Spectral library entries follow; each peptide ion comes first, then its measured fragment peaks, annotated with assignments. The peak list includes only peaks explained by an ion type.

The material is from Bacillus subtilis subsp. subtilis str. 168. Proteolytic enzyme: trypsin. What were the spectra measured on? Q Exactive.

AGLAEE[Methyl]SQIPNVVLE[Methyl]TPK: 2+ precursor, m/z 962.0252
129.102	3	y1-18
147.113	5	y1
185.128	3	int. LA
199.108	2	int. TP
201.087	8	int. AE
211.144	3	int. IP
212.103	4	int. PN
216.097	4	int. SQ
226.155	2	y2-18
242.150	28	b3
244.166	19	y2
273.108	3	int. EE[Methyl]
285.192	6	a4
311.172	13	int. PNV
313.187	12	b4
325.187	3	int. IPN
341.144	3	int. E[Methyl]SQ-18
344.146	7	int. AEE[Methyl]
345.213	12	y3
359.155	4	int. E[Methyl]SQ
371.192	4	int. GLAE
410.239	11	int. PNVV
414.235	7	a5
424.218	3	b5-18
442.231	6	b5
488.270	7	y4
523.324	7	int. PNVVL
557.294	4	a6
567.280	2	b6-18
585.285	7	b6
601.363	12	y5
654.315	3	b7-18
666.383	8	int. PNVVLE[Methyl]
672.322	7	b7
700.423	6	y6
782.367	7	b8-18
800.375	9	b8
895.460	3	b9-18
913.458	7	b9
992.572	6	y9-18
1010.589	100	y9
1123.675	20	y10
1251.731	10	y11
1338.762	26	y12
1481.832	7	y13
1610.854	3	y14
Probability: 90%

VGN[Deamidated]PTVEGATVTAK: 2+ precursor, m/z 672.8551
102.056	4	Imm-E
129.103	25	a2
130.086	11	y1-17
147.113	25	y1
157.097	17	b2
171.113	26	int. PT-28
181.097	22	int. PT-18
199.108	35	int. PT
200.139	11	y2-18
201.124	49	y2-17
218.149	9	y2
229.118	17	int. VE
272.124	34	b3
280.168	17	int. PTV-18
296.124	12	int. N[Deamidated]PT-18
298.177	7	int. PTV
314.134	8	int. N[Deamidated]PT
319.198	27	y3
418.267	7	y4
427.219	12	int. PTVE
452.213	7	b5-18
470.225	8	b5
519.310	10	y5
528.295	3	y11-18^2
569.293	6	b6
590.355	5	y6
647.371	53	y7
758.403	10	y8-18
776.415	85	y8
875.484	50	y9
976.535	35	y10
1073.587	100	y11
1245.637	9	y13
Probability: 99%

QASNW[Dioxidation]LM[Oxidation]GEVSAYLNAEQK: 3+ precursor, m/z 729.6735
101.072	13	a1
102.056	35	Imm-E
104.054	11	Imm-M
129.103	26	y1-18
130.087	15	y1-17
131.082	14	int. AS-28
136.076	100	Imm-Y
147.113	17	y1
159.077	20	int. AS
169.098	8	int. VS-18
172.108	12	a2
183.077	7	b2-17
186.088	11	int. NA
187.072	31	int. GE
187.108	8	int. VS
200.104	15	b2
205.066	9	int. M[Oxidation]G
228.135	11	int. LN
249.160	39	int. YL-28
257.162	13	y2-18
258.146	22	y2-17
269.127	10	b3-18
275.171	23	y2
277.153	10	int. YL
334.109	18	int. M[Oxidation]GE
386.205	28	y3-18
401.182	8	b4
404.215	15	y3
475.253	19	y4
572.274	8	y5-17
589.296	50	y5
602.221	12	b5-17
619.249	12	b5
702.380	49	y6
865.445	57	y7
879.370	23	b7
1023.512	68	y9
1122.576	26	y10
Probability: 90%